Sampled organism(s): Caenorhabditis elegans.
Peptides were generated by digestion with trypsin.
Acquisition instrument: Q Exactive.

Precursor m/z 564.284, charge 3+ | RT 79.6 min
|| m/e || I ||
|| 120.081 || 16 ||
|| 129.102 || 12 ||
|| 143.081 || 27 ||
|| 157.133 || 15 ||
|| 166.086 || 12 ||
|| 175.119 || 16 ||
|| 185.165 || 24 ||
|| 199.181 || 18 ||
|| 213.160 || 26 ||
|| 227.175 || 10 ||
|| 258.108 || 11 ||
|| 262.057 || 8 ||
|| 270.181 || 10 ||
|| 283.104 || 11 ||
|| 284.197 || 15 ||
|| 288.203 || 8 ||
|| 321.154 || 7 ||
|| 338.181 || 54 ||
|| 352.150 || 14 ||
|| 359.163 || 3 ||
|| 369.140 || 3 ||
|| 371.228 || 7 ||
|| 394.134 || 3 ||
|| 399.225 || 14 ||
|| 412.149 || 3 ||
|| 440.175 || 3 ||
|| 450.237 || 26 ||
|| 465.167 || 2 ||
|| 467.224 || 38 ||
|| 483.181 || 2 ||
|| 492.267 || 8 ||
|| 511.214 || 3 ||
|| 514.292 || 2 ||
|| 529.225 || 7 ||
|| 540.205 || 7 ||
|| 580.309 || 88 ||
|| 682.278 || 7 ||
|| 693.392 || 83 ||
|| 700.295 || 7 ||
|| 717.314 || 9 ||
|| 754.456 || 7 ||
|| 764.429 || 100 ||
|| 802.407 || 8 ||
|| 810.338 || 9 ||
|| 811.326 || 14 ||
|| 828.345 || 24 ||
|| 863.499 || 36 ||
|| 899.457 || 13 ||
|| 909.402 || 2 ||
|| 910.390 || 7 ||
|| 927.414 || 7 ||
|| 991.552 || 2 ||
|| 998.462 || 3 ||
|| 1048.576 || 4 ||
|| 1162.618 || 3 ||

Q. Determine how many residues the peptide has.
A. A total of 16 residues.

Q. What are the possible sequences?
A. AAEGAENGQVAIIEYR (99%)

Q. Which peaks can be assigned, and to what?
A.
* 143.081 = b2
* 175.119 = y1
* 199.181 = internal II-CO
* 227.175 = internal II
* 258.108 = internal AEG
* 284.197 = internal VAI
* 321.154 = y2-NH3
* 338.181 = y2
* 467.224 = y3
* 511.214 = b6-H2O
* 529.225 = b6
* 580.309 = y4
* 682.278 = b8-H2O
* 693.392 = y5
* 700.295 = b8
* 764.429 = y6
* 810.338 = b9-H2O
* 811.326 = b9-NH3
* 828.345 = b9
* 863.499 = y7
* 909.402 = b10-H2O
* 910.390 = b10-NH3
* 927.414 = b10
* 991.552 = y8
* 1048.576 = y9
* 1162.618 = y10

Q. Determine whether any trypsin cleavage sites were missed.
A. Missed cleavages: none.

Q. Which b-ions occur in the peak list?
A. b2, b6, b8, b9 and b10.